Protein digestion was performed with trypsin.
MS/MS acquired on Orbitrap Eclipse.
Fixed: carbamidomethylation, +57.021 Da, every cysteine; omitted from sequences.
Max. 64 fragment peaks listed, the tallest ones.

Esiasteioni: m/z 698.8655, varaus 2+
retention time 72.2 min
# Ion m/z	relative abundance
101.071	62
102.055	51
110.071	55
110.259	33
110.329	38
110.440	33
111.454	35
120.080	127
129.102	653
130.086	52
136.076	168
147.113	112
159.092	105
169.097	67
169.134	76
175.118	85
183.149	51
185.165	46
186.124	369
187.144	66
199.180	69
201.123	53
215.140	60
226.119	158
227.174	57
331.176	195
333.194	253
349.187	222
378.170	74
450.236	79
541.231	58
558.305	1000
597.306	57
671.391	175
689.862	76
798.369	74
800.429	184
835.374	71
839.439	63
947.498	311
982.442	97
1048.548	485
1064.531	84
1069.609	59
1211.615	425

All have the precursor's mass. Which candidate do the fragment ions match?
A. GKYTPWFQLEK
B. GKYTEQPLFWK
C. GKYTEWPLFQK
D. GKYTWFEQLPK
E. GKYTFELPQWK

Answer: E

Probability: 99%
Identified fragments: 101.071: Q immonium | 102.055: E immonium | 120.080: F immonium | 129.102: y1-18 | 130.086: y1-17 | 136.076: Y immonium | 147.113: y1 | 159.092: W immonium | 169.097: b2-17 | 186.124: b2 | 226.119: int PQ | 331.176: b3-18 | 333.194: y2 | 349.187: b3 | 378.170: int TFE | 450.236: b4 | 541.231: int YTFE | 558.305: y4 | 597.306: b5 | 671.391: y5 | 689.862: precursor-18^2 | 800.429: y6 | 839.439: b7 | 947.498: y7 | 1048.548: y8 | 1064.531: b9 | 1211.615: y9